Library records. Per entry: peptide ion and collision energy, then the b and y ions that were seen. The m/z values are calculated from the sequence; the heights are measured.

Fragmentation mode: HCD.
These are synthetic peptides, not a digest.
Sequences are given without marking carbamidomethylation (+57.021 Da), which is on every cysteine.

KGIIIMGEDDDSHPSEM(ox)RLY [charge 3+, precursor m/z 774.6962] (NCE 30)
mz[182.081]=120 = y1
mz[186.124]=70 = b2
mz[299.208]=300 = b3
mz[412.292]=440 = b4
mz[451.266]=50 = y3
mz[456.218]=230 = y7^2
mz[524.748]=100 = y8^2
mz[525.376]=270 = b5
mz[568.264]=140 = y9^2
mz[594.284]=50 = b11^2
mz[598.302]=90 = y4
mz[625.777]=70 = y10^2
mz[656.416]=130 = b6
mz[706.330]=160 = b13^2
mz[727.344]=50 = y5
mz[798.372]=90 = b15^2
mz[805.325]=60 = y13^2
mz[814.376]=90 = y6
mz[833.836]=290 = y14^2
mz[899.356]=370 = y15^2
mz[911.429]=1000 = y7
mz[955.898]=350 = y16^2
mz[957.507]=50 = b9
mz[1012.440]=170 = y17^2
mz[1072.534]=80 = b10
mz[1097.493]=110 = y19^2
mz[1187.561]=130 = b11
mz[1274.593]=150 = b12

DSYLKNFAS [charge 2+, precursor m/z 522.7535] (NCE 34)
mz[106.050]=1000 = y1
mz[177.087]=350 = y2
mz[203.066]=560 = b2
mz[361.179]=30 = b6^2
mz[366.130]=550 = b3
mz[421.724]=20 = y7^2
mz[434.714]=80 = b7^2
mz[438.198]=40 = y4
mz[470.232]=30 = b8^2
mz[479.214]=330 = b4
mz[566.293]=520 = y5
mz[607.309]=190 = b5
mz[679.377]=350 = y6
mz[721.352]=670 = b6
mz[842.441]=130 = y7
mz[868.420]=570 = b7
mz[939.457]=60 = b8

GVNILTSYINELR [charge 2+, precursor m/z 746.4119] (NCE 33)
mz[136.074]=20 = Y immonium
mz[157.097]=160 = b2
mz[175.119]=110 = y1
mz[271.140]=830 = b3
mz[288.203]=70 = y2
mz[384.224]=270 = b4
mz[417.246]=30 = y3
mz[497.308]=50 = b5
mz[531.289]=120 = y4
mz[598.356]=30 = b6
mz[644.373]=170 = y5
mz[807.436]=190 = y6
mz[894.468]=410 = y7
mz[995.516]=1000 = y8
mz[1108.600]=710 = y9
mz[1221.684]=90 = y10
mz[1335.727]=30 = y11

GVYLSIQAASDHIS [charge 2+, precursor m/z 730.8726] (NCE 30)
mz[106.050]=20 = y1
mz[110.071]=140 = H immonium
mz[157.097]=110 = b2
mz[219.134]=30 = y2
mz[320.160]=1000 = b3
mz[356.193]=160 = y3
mz[414.696]=30 = y8^2
mz[433.245]=100 = b4
mz[471.220]=80 = y4
mz[520.277]=130 = b5
mz[558.252]=220 = y5
mz[629.289]=250 = y6
mz[700.326]=370 = y7
mz[828.385]=370 = y8
mz[941.469]=300 = y9
mz[1028.501]=740 = y10
mz[1141.585]=230 = y11
mz[1304.648]=70 = y12

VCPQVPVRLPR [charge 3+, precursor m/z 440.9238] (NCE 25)
mz[260.106]=80 = b2
mz[531.333]=1000 = y9^2
mz[611.348]=60 = y10^2

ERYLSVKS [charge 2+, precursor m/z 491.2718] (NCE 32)
mz[106.050]=20 = y1
mz[234.145]=290 = y2
mz[286.151]=50 = b2
mz[420.245]=20 = y4
mz[449.214]=30 = b3
mz[562.298]=130 = b4
mz[649.330]=680 = b5
mz[748.399]=1000 = b6
mz[876.494]=40 = b7

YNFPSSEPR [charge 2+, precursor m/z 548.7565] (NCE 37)
mz[175.119]=50 = y1
mz[272.172]=480 = y2
mz[278.114]=650 = b2
mz[336.669]=190 = y6^2
mz[401.214]=10 = y3
mz[410.203]=20 = y7^2
mz[425.182]=30 = b3
mz[488.246]=70 = y4
mz[575.278]=280 = y5
mz[672.331]=1000 = y6
mz[819.400]=220 = y7
mz[933.442]=50 = y8

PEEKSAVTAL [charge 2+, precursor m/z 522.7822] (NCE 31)
mz[132.102]=930 = y1
mz[203.139]=1000 = y2
mz[227.103]=380 = b2
mz[304.187]=210 = y3
mz[356.145]=500 = b3
mz[457.235]=510 = b9^2
mz[484.240]=310 = b4
mz[642.309]=450 = b6
mz[741.378]=670 = b7
mz[818.462]=240 = y8
mz[842.425]=410 = b8
mz[913.463]=290 = b9
mz[947.504]=260 = y9

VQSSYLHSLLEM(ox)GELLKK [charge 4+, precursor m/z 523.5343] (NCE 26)
mz[147.113]=75 = y1
mz[228.134]=280 = b2
mz[275.208]=21 = y2
mz[344.224]=21 = y6^2
mz[388.292]=43 = y3
mz[417.741]=75 = y7^2
mz[471.931]=21 = y12^3
mz[482.263]=21 = y8^2
mz[501.376]=65 = y4
mz[509.625]=21 = y13^3
mz[538.805]=21 = y9^2
mz[563.980]=43 = y14^3
mz[592.990]=75 = y15^3
mz[595.347]=54 = y10^2
mz[622.001]=1000 = y16^3
mz[629.327]=21 = b11^2
mz[638.863]=97 = y11^2
mz[664.687]=75 = y17^3
mz[687.440]=65 = y6
mz[707.392]=97 = y12^2
mz[763.934]=43 = y13^2
mz[834.475]=54 = y7
mz[845.466]=65 = y14^2
mz[888.982]=21 = y15^2
mz[932.498]=21 = y16^2
mz[963.518]=21 = y8

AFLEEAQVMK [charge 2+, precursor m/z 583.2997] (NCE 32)
mz[147.113]=170 = y1
mz[219.113]=990 = b2
mz[278.153]=210 = y2
mz[332.197]=140 = b3
mz[377.222]=200 = y3
mz[461.239]=30 = b4
mz[474.247]=50 = y8^2
mz[505.280]=110 = y4
mz[576.317]=290 = y5
mz[590.282]=20 = b5
mz[661.319]=10 = b6
mz[705.360]=640 = y6
mz[834.403]=1000 = y7
mz[888.446]=10 = b8
mz[947.487]=880 = y8
mz[1094.555]=20 = y9